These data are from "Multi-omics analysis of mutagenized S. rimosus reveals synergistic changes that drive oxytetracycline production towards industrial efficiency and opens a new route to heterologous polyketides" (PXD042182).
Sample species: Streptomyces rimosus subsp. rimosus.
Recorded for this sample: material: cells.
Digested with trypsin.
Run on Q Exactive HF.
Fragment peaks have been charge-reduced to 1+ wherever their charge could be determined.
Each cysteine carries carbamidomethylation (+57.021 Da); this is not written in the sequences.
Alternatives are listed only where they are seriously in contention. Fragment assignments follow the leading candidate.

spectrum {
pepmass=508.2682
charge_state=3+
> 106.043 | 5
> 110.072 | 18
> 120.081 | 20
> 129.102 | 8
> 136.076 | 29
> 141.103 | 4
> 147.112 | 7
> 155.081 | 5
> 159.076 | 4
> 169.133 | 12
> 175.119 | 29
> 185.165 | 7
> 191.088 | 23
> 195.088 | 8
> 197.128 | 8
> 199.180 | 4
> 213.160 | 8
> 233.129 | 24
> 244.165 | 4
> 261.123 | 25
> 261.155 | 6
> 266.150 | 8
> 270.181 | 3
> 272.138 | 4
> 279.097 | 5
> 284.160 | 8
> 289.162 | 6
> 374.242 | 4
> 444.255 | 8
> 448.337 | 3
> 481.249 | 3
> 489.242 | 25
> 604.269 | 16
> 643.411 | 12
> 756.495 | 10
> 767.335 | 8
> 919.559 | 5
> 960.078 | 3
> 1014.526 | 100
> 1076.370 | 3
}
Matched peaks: imm. F (120.08); imm. Y (136.08); y1 (175.12); a2 (185.17); b2 (213.16); int(PVS-H2O) (266.15); y2-NH3 (272.14); int(PVS) (284.16); y2 (289.16); y4 (489.24); y5 (604.27); y6 (767.34)
Peptide call: IVFPVSIYDAENR, probability 0.99
Modifications: none | Elemental formula: C70H107N17O21 | Neutral mass: 1521.783 Da